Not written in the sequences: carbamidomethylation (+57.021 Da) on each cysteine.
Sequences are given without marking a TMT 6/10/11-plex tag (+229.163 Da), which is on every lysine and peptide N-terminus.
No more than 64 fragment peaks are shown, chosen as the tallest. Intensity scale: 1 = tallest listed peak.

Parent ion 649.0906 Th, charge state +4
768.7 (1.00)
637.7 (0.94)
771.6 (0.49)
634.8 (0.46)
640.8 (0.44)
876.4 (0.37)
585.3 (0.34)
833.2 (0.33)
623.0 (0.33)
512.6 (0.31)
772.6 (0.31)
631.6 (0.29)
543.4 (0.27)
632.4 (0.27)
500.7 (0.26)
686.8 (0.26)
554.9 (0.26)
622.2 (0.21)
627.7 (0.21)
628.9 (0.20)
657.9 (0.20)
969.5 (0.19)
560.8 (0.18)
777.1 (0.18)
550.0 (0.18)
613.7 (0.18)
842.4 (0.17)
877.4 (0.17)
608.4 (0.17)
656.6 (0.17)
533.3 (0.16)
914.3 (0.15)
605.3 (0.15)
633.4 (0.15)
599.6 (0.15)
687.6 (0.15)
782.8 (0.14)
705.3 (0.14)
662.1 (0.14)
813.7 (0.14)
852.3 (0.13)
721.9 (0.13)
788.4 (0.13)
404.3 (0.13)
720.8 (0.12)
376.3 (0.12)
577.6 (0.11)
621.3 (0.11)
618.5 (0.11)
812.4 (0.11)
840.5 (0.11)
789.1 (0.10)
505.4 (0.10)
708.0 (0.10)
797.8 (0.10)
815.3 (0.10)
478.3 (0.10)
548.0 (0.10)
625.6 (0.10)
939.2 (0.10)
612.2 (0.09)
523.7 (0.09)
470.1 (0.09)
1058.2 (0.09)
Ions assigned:
- y9^2, 686.8
- y10^2, 768.7
- y10^3, 512.6
- y11^2, 833.2
- y12^2, 876.4
- y14^2, 969.5
- b3, 543.4
- b5, 771.6
- b6, 842.4
- b5 M+1, 772.6
Plausible peptides:
  VTLLDASEYECEVEKHGR, probability 99%
Modified residues: only the fixed ones
Calculated monoisotopic mass: 2592.3259 Da
Precursor error: +2.8 ppm
Share of listed intensity explained: 28%
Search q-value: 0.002
Protein: Band 4.1-like protein 1 (EPB41L1, Q9H4G0)
Order not fixed by the main ion series: V1-L3, E10-R18

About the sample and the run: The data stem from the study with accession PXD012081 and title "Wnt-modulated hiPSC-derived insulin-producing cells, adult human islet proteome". Species: Homo sapiens. Experimental condition: run type: fraction series; material: hiPSC-derived pancreatic endocrine cells and adult pancreatic islets (mixed in TMT pool); extract: basic pH reversed-phase peptide fraction. Enzymatic digestion was performed using trypsin. MS/MS on Orbitrap Fusion, fragmentation by CID. The fragment scans are low resolution (about ±0.5 m/z).